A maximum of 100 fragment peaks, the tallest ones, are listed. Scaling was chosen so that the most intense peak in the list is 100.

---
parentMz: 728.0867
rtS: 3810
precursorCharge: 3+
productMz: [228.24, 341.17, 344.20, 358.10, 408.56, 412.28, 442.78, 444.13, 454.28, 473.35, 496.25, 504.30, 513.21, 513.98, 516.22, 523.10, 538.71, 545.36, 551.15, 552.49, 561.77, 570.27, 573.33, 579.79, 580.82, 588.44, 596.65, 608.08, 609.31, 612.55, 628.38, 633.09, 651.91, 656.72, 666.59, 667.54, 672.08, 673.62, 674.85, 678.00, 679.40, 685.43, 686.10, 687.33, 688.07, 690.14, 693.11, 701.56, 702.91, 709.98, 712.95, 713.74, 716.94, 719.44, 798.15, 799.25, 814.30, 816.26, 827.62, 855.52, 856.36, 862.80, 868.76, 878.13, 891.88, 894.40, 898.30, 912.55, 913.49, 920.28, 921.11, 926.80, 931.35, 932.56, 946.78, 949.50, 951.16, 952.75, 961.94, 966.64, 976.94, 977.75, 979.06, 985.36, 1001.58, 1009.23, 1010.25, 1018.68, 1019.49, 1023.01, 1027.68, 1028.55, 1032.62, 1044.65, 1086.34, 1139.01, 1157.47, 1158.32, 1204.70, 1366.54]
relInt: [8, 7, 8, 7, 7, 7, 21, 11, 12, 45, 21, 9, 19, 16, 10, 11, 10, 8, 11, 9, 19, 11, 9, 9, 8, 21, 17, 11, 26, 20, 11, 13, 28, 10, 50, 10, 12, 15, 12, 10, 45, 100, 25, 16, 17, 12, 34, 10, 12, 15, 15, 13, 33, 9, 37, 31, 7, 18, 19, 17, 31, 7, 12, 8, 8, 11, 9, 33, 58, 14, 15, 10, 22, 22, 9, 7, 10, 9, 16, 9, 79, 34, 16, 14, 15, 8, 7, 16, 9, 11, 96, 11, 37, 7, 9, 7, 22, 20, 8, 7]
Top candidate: KTKTENPLILIDEVDKIGR, almost certain
Mods: none; Mass error: +0.6 ppm; Explained intensity: 32%; Cleavages seen: 9 of 18; Protein: Lon protease homolog, mitochondrial (LONP1, P36776); Protein positions: 579-597; Observed mass: 2181.238 Da; Residues the ladder does not order: E5-L8, D12-E13, V14-D15, K16-R19
Ion assignments:
b3-NH3 341.17
y6(2+) 344.20
b3 358.10
y4 473.35
y9(2+) 523.10
y5 or b5 588.44
y16(3+) 609.31
y18(3+) or b6-NH3 685.43
y14(2+) or b14(2+) 798.15
b15(2+) 855.52
y15(2+) 862.80
b8 912.55
y16(2+) 913.49
y8 931.35
y17(2+) 976.94
y18(2+) 1027.68
y9 1044.65

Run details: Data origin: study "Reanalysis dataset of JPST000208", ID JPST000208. Taxon: Homo sapiens. The peptides come from proteins digested with trypsin. Note that the instrument was LTQ Orbitrap Velos. Fragments were measured at unit resolution, so match them within 0.5 m/z.